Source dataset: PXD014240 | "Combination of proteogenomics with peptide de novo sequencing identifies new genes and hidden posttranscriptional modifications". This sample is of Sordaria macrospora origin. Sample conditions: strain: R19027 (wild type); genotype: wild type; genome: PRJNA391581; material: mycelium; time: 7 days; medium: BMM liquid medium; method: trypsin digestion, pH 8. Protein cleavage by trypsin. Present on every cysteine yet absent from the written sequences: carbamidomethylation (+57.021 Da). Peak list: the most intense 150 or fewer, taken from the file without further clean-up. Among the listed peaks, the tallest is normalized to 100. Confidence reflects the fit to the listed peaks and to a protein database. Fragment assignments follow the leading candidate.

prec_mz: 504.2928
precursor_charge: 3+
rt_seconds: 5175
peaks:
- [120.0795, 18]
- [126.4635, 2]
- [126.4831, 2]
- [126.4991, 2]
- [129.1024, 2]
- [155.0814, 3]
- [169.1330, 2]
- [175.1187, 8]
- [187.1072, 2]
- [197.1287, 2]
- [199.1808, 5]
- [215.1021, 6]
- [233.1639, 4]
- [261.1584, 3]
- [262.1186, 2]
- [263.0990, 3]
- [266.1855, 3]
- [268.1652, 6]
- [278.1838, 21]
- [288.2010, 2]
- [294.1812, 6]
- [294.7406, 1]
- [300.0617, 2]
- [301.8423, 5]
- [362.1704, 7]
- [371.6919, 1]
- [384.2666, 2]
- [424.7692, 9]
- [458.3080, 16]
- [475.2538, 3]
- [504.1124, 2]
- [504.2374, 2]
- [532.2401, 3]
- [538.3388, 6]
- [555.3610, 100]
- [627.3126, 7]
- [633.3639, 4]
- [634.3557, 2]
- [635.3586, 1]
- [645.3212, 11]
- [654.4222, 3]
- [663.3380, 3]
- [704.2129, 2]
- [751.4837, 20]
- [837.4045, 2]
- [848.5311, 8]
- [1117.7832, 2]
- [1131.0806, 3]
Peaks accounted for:
| m/z | ion |
|---|---|
| 175.1187 | y1 +R |
| 288.2010 | y2 +L |
| 458.3080 | y4 +GL |
| 555.3610 | y5 +P |
| 278.1838 | y5^2 |
| 654.4222 | y6 +V |
| 751.4837 | y7 +P |
| 848.5311 | y8 +P |
| 424.7692 | y8^2 |
| 215.1021 | b2 +VD |
| 362.1704 | b3 +F |
| 475.2538 | b4 +L |
| 663.3380 | b6 +ST |
| 538.3388 | y5-NH3 |
| 645.3212 | b6-H2O |
| 187.1072 | a2 |
| 155.0814 | internal PG |
| 169.1330 | internal PV-CO |
| 197.1287 | internal PV |
| 233.1639 | internal FL-CO |
| 261.1584 | internal FL |
| 268.1652 | internal PGL |
| 294.1812 | internal PPV |
| 120.0795 | imm F |
First choice: VDFLSTPPVPGLLR
Posterior probability: 99%
Chemical formula: C71H115N17O19 | Monoisotopic mass: 1509.8555 Da | Matched intensity: 81% | Bond coverage: 10 of 13 | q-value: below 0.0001 | Protein match: L-arabinitol 4-dehydrogenase (SMACR_01326, A0A8S8ZWD2) | Protein's organism: Sordaria macrospora | Observed mass: 1509.857 Da | Residues whose order the peaks leave open: V1-D2, S5-T6, G11-L12